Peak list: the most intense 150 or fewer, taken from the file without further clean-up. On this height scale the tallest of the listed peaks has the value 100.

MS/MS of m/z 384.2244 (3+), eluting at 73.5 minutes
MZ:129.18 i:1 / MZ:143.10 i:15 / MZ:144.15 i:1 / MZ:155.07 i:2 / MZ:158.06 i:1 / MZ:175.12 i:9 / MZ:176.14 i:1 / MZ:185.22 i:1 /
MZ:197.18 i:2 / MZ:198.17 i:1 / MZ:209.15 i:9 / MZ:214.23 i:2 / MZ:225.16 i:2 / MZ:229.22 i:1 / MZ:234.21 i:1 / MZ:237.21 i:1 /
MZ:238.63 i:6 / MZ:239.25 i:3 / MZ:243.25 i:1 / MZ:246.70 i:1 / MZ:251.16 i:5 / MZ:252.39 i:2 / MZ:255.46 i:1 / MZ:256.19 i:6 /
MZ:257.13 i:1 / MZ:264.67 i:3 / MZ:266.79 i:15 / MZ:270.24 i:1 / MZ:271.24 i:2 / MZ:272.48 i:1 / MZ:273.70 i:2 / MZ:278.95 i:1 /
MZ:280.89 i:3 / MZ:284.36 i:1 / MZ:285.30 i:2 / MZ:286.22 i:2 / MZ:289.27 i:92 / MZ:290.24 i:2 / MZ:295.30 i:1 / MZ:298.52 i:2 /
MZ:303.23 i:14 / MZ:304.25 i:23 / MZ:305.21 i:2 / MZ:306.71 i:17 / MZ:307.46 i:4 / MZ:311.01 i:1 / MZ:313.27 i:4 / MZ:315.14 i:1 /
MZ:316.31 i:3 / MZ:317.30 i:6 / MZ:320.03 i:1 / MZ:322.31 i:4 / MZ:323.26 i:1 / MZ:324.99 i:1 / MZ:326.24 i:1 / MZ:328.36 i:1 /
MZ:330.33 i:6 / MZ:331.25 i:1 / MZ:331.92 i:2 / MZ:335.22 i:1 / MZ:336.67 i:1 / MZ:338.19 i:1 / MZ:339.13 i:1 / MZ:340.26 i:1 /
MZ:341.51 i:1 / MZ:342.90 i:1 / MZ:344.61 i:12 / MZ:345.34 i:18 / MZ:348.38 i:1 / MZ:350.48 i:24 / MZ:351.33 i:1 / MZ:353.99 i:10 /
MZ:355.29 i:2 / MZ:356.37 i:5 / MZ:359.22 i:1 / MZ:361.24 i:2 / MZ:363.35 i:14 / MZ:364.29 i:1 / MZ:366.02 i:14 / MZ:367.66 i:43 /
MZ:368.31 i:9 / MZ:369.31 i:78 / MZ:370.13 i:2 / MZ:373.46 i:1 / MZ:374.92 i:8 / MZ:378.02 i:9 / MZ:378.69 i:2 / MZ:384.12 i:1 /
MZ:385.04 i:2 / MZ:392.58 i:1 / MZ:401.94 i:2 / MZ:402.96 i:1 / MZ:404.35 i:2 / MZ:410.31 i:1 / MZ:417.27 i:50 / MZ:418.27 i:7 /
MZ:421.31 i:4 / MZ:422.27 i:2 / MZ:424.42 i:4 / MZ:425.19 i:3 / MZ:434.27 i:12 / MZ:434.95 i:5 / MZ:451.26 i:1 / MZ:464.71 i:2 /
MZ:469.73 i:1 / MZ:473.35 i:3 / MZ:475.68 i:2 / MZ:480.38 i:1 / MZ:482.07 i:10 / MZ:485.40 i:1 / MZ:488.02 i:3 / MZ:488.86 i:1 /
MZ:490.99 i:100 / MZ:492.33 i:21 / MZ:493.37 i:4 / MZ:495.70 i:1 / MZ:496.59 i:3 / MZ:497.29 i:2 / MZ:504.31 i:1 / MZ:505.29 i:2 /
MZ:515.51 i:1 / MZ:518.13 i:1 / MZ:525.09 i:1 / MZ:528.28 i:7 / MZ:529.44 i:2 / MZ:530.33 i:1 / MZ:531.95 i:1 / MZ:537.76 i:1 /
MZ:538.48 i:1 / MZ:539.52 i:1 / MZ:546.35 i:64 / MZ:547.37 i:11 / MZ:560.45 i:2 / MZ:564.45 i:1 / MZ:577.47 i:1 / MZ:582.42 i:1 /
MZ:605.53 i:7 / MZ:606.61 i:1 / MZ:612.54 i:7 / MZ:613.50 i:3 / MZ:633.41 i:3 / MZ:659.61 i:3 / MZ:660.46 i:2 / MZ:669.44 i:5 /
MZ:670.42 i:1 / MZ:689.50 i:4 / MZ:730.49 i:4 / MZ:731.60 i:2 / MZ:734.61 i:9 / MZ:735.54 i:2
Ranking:
- [Carbamidomethyl]-LLHAIELER, 0.80
- another sequence or form, 0.20
Assigned peaks: 175.12 y1; 304.25 y2; 417.27 y3; 209.15 y3²⁺; 546.35 y4; 330.33 y5²⁺; 730.49 y6; 366.02 y6²⁺; 434.27 y7²⁺; 490.99 y8²⁺; 421.31 b3; 492.33 b4; 605.53 b5; 303.23 b5²⁺; 734.61 b6; 367.66 b6²⁺; 482.07 y8-H2O²⁺; 418.27 y3 isotope; 493.37 b4 isotope; 547.37 y4 isotope; 606.61 b5 isotope; 731.60 y6 isotope; 735.54 b6 isotope

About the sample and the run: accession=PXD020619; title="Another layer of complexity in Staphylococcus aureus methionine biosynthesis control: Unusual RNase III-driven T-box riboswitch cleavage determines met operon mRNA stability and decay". The sample comes from Staphylococcus aureus subsp. aureus str. Newman. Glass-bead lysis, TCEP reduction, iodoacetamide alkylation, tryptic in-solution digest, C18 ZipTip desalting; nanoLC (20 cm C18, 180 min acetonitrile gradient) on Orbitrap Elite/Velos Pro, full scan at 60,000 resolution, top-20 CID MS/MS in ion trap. The peptides result from digestion with trypsin. MS2 fragmentation method: CID. Low-resolution MS/MS; allow 0.5 m/z on fragment masses.